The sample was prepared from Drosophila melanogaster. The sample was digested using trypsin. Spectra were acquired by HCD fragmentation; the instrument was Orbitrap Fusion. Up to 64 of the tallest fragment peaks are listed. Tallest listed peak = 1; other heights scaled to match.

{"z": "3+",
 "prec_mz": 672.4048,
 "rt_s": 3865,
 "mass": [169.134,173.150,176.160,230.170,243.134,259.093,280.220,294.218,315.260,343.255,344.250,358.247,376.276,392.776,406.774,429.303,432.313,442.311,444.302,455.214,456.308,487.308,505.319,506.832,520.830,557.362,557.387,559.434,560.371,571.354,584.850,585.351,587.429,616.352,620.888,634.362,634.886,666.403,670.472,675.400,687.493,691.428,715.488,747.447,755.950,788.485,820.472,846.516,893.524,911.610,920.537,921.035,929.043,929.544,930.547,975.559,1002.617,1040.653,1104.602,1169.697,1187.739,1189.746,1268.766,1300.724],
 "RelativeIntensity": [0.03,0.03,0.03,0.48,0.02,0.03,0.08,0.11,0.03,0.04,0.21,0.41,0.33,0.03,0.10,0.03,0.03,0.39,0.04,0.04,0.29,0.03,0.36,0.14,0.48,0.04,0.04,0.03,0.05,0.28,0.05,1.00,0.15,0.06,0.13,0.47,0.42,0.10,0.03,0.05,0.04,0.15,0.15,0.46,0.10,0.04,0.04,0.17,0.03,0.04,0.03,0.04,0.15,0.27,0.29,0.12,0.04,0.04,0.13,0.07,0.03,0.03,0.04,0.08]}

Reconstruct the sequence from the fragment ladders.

Given a precursor m/z of 672.4048 and a charge of 3+, the neutral mass equals 2014.193 Da.

y series from the C-terminal end, starting value H2O + H+ (19.018):
y1 376.276: +357.258 = K(+229.16)
y2 505.319: +129.043 = E
y3 634.362: +129.043 = E
y4 747.447: +113.085 = L/I
y5 846.516: +99.069 = V
y6 975.559: +129.043 = E
y7 1104.602: +129.043 = E
y9 1300.724: +196.122 = tentatively P + V, order unknown
MH+ exceeds the last y ion by 714.48, corresponding to tentatively K(+229.16) + Q, after taking off the terminal +229.16, order unknown

b-ion series, N-terminus onward, starting at 1.007 (a proton):
b1 587.429: +586.422 = K(+229.16) with the terminal +229.16
b2 715.488: +128.059 = Q
b4 911.610: +196.122 = tentatively P + V, order unknown
b5 1040.653: +129.043 = E
b6 1169.697: +129.044 = E
b7 1268.766: +99.069 = V

Putting the steps together: (+229.16)-K(+229.16)Q(196.122 Da)EEVLEEK(+229.16). This is not a full sequence. I and L are not distinguished.

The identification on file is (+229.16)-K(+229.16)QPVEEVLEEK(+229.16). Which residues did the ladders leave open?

196.122 Da is PV, whose residues add up to 196.121.
Its calculated mass is 2014.192 Da, and the precursor gives 2014.193.

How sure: confident
Peak assignments:
585.35 b6++
230.17 tag ion
520.83 b5++
634.36 y3
747.45 y4
634.89 b7++
358.25 b2++
505.32 y2
376.28 y1
456.31 b4++
846.52 y5
715.49 b2
587.43 b1
691.43 b8++
1104.60 y7
975.56 y6
294.22 b1++
755.95 b9++
406.77 b3++
666.40 precursor-H2O+++
1300.72 y9
1169.70 b6
616.35 y3-H2O
1040.65 b5
820.47 b10++
455.21 PVEE internal
687.49 a2
911.61 b4
1268.77 b7
487.31 y2-H2O
559.43 a1
259.09 EE internal
243.13 LE internal
Probable co-eluting peptide: (+229.16)-ITIIGNQK(+229.16) [z=2] - b2 444.30, b3 557.39, b4 670.47, y4 675.40, y5 788.49, y7 1002.62